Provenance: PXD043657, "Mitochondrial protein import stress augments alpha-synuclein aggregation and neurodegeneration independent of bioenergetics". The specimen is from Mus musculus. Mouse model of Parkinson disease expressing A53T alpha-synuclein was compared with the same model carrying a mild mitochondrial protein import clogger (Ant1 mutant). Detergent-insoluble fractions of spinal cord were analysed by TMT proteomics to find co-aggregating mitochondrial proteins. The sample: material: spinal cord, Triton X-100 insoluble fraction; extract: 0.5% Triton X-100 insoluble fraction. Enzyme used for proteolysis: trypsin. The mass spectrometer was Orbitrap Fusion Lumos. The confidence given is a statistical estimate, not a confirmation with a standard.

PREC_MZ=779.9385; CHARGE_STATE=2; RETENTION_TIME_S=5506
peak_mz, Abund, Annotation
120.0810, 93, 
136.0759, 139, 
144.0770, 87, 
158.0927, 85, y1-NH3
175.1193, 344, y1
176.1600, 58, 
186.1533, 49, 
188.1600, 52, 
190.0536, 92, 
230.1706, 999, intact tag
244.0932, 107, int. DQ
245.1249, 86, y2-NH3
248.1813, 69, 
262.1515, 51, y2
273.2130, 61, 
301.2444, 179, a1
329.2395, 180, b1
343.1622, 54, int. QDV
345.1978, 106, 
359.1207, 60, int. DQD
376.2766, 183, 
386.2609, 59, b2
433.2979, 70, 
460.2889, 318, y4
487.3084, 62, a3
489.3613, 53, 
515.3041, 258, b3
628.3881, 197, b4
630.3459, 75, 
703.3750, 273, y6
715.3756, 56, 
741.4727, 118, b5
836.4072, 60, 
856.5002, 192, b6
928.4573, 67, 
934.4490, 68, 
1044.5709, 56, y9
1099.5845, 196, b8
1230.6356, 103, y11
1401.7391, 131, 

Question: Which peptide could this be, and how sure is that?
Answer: (tmt)-VGELLDQDVVSR [secure, 99%]